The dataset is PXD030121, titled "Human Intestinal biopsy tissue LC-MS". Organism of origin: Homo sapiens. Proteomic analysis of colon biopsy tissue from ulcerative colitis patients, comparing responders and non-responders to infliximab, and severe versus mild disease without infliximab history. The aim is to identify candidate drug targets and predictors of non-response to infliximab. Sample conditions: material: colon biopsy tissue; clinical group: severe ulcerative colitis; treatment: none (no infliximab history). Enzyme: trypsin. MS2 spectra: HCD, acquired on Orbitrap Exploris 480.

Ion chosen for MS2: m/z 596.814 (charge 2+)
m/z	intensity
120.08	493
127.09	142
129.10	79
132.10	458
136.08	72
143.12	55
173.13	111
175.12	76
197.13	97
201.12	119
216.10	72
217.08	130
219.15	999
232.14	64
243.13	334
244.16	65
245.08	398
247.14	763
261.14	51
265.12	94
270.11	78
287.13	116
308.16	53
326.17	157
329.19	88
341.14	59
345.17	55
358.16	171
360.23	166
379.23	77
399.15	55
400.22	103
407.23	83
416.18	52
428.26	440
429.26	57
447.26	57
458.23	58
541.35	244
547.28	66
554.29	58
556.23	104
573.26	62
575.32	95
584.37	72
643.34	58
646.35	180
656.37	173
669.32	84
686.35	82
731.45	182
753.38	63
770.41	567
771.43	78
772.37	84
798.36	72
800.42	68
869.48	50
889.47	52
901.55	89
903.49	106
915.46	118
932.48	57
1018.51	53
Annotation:
- 132.10: y1
- 261.14: y2
- 547.28: y4
- 247.14: b2
- 360.23: b3
- 447.26: b4
- 575.32: b5
- 646.35: b6
- 932.48: b8
- 243.13: y2-H2O
- 358.16: y3-H2O
- 800.42: b7-NH3
- 915.46: b8-NH3
- 458.23: b8-NH3^2+
- 219.15: a2
- 173.13: LS-CO internal
- 201.12: LS internal
- 216.10: SQ internal
- 217.08: DE-CO internal
- 245.08: DE internal
- 287.13: K[Carbamyl]D internal
- 400.22: LSQA internal
- 416.18: K[Carbamyl]DE internal
- 120.08: F immonium
Leading candidate: FVLSQAK[Carbamyl]DEL
ID confidence: probable
PTMs: carbamylation on K7 | Elemental formula: C53H85N13O18 | Monoisotopic mass: 1191.6136 Da | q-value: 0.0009 | Observed mass: 1191.613 Da